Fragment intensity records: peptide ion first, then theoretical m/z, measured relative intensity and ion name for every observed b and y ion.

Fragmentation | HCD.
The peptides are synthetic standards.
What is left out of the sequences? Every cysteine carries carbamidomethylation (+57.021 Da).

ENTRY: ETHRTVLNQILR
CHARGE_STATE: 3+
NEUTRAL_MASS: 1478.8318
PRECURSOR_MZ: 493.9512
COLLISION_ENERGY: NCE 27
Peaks
175.119;30%(y1) 231.098;6%(b2) 265.176;3%(y4^2)
288.203;33%(y2) 313.156;10%(b5^2) 322.198;10%(y5^2)
362.690;31%(b6^2) 378.740;8%(y6^2) 401.287;53%(y3)
419.233;17%(b7^2) 476.254;66%(b8^2) 529.346;51%(y4)
540.283;17%(b9^2) 556.849;28%(y9^2) 625.378;78%(y10^2)
643.389;100%(y5) 675.902;12%(y11^2) 724.374;22%(b6)
756.473;68%(y6) 837.458;9%(b7) 855.541;4%(y7)
956.589;4%(y8)

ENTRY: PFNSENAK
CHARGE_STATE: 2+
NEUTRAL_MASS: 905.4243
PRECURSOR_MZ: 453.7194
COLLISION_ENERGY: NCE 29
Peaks
147.113;30%(y1) 245.128;17%(b2) 548.267;11%(y5)
662.310;63%(y6) 809.379;100%(y7)

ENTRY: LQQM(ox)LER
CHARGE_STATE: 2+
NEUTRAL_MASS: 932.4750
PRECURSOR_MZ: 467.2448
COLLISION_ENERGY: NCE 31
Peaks
175.119;35%(y1) 242.150;37%(b2) 304.162;11%(y2)
410.703;13%(y6^2) 417.246;12%(y3) 564.281;27%(y4)
692.340;100%(y5) 820.398;18%(y6)

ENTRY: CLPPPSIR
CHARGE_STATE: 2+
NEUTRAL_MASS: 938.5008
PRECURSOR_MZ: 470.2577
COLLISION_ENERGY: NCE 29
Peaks
175.119;4%(y1) 236.648;2%(y4^2) 274.122;12%(b2)
285.174;21%(y5^2) 333.700;69%(y6^2) 371.175;1%(b3)
375.235;1%(y3) 472.288;13%(y4) 569.341;18%(y5)
666.393;100%(y6)

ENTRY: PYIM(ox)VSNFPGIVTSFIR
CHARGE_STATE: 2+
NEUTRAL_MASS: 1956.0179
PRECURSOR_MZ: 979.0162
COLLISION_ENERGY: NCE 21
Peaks
175.119;13%(y1) 261.123;18%(b2) 288.203;6%(y2)
374.207;14%(b3) 435.271;5%(y3) 521.243;22%(b4)
620.311;39%(b5) 623.351;24%(y5) 707.343;7%(b6)
722.420;22%(y6) 821.386;14%(b7) 848.958;19%(y15^2)
968.455;43%(b8) 989.578;100%(y9) 1136.646;15%(y10)
1235.613;10%(b11) 1250.689;14%(y11) 1334.681;6%(b12)
1337.721;41%(y12) 1436.790;14%(y13) 1583.825;8%(y14)

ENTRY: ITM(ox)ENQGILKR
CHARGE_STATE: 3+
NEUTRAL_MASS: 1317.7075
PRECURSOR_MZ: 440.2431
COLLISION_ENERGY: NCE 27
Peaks
175.119;7%(y1) 208.653;1%(y3^2) 215.139;12%(b2)
265.195;1%(y4^2) 293.705;2%(y5^2) 303.214;4%(y2)
357.735;1%(y6^2) 362.174;1%(b3) 414.756;7%(y7^2)
416.298;14%(y3) 479.277;18%(y8^2) 491.217;1%(b4)
529.382;4%(y4) 552.795;63%(y9^2) 572.805;1%(b10^2)
586.404;15%(y5) 603.319;100%(y10^2) 605.260;1%(b5)
714.462;4%(y6) 790.340;2%(b7) 828.505;6%(y7)
903.424;1%(b8) 957.548;7%(y8)

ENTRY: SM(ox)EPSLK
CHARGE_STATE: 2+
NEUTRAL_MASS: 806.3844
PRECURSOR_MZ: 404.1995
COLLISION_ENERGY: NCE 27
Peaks
147.113;32%(y1) 222.644;2%(y4^2) 235.075;52%(b2)
260.197;14%(y2) 347.229;17%(y3) 360.683;16%(y6^2)
364.117;19%(b3) 444.282;100%(y4) 461.170;1%(b4)
548.202;2%(b5) 573.324;95%(y5) 661.286;2%(b6)
720.360;13%(y6)

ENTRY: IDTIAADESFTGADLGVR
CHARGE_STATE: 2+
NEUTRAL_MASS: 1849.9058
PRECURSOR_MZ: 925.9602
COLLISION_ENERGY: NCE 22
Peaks
175.119;21%(y1) 229.118;6%(b2) 274.187;8%(y2)
330.166;52%(b3) 331.209;42%(y3) 443.250;34%(b4)
444.293;24%(y4) 514.287;45%(b5) 559.320;36%(y5)
585.324;32%(b6) 630.357;18%(y6) 633.802;1%(y12^2)
669.320;3%(y13^2) 687.378;74%(y7) 700.351;29%(b7)
704.839;9%(y14^2) 761.381;18%(y15^2) 788.426;77%(y8)
811.905;23%(y16^2) 829.394;27%(b8) 869.418;3%(y17^2)
916.426;22%(b9) 935.495;62%(y9) 1022.527;80%(y10)
1063.494;11%(b10) 1151.569;43%(y11) 1164.542;14%(b11)
1221.563;3%(b12) 1266.596;91%(y12) 1292.600;9%(b13)
1337.633;100%(y13) 1407.627;10%(b14) 1408.670;96%(y14)
1520.712;6%(b15) 1521.754;10%(y15) 1577.733;3%(b16)
1622.802;2%(y16) 1676.801;6%(b17)

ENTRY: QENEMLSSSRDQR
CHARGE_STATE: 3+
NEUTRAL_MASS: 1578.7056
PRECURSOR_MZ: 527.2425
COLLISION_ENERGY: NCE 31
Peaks
175.119;6%(y1) 258.108;8%(b2) 303.178;100%(y2)
331.172;2%(y5^2) 374.688;8%(y6^2) 418.204;52%(y3)
474.746;65%(y8^2) 540.267;56%(y9^2) 604.788;17%(y10^2)
661.810;47%(y11^2) 726.331;13%(y12^2)

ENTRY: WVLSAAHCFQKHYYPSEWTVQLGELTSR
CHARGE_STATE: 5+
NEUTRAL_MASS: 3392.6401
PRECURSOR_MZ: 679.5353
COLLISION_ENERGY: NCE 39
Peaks
175.119;26%(y1) 262.151;10%(y2) 286.155;31%(b2)
363.199;25%(y3) 399.239;3%(b3) 476.283;36%(y4)
486.271;3%(b4) 605.325;15%(y5) 628.345;2%(b6)
645.346;5%(y11^2) 662.347;100%(y6) 765.404;3%(b7)
775.431;47%(y7) 814.893;4%(b13^2) 896.425;7%(b14^2)
903.489;26%(y8) 911.441;3%(b22^3) 925.435;2%(b8)
946.454;3%(y23^3) 1002.558;4%(y9) 1052.989;5%(b17^2)
1072.503;2%(b9) 1200.562;2%(b10)

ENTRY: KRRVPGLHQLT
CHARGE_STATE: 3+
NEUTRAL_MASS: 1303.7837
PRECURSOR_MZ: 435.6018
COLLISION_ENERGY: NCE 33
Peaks
120.066;10%(y1) 221.156;1%(b3^2) 233.150;4%(y2)
270.690;1%(b4^2) 285.203;1%(b2) 347.727;1%(b6^2)
361.208;1%(y3) 404.269;4%(b7^2) 441.304;1%(b3)
472.799;100%(b8^2) 536.828;54%(b9^2) 540.373;1%(b4)
593.370;3%(b10^2) 807.531;1%(b7) 944.590;1%(b8)

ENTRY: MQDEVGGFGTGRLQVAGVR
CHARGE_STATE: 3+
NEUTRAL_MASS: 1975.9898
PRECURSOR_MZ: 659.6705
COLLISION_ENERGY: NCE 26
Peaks
175.119;2%(y1) 260.106;18%(b2) 375.133;7%(b3)
501.314;1%(y5) 504.176;6%(b4) 528.817;1%(y10^2)
557.328;7%(y11^2) 603.244;3%(b5) 630.862;3%(y12^2)
659.373;54%(y13^2) 660.266;1%(b6) 687.884;71%(y14^2)
737.418;31%(y15^2) 801.939;21%(y16^2) 859.453;100%(y17^2)
923.482;10%(y18^2)